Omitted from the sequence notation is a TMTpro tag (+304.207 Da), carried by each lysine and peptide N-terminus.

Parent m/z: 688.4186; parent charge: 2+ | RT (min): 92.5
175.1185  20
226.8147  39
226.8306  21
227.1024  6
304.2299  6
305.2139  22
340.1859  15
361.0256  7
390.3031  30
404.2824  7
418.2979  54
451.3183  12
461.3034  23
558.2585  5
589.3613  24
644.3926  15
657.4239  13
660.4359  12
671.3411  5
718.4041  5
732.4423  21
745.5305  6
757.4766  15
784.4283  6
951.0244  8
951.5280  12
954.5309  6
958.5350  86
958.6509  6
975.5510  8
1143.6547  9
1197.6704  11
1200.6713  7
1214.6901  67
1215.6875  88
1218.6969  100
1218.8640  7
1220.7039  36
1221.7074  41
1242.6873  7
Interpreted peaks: y1 at 175.12 | y6 at 732.44 | y8 at 958.54 | b1 at 418.30 | b3 at 644.39 | b4 at 757.48 | b6 at 975.55 | a1 at 390.30 | int. PEL at 340.19 | int. PELMS at 558.26 | int. PELMSL at 671.34 | cleaved tag at 305.21
First choice: LPELMSLLR
Confidence in the match: 98%
Not ruled out: none close
Mods: only the fixed ones
Monoisotopic mass: 1374.8229 Da
Error: -0.2 ppm
Explained intensity: 33%
Order not fixed by the main ion series: P2-E3, M5-S6

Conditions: The peptides result from digestion with trypsin. Instrument of acquisition: Orbitrap Fusion Lumos.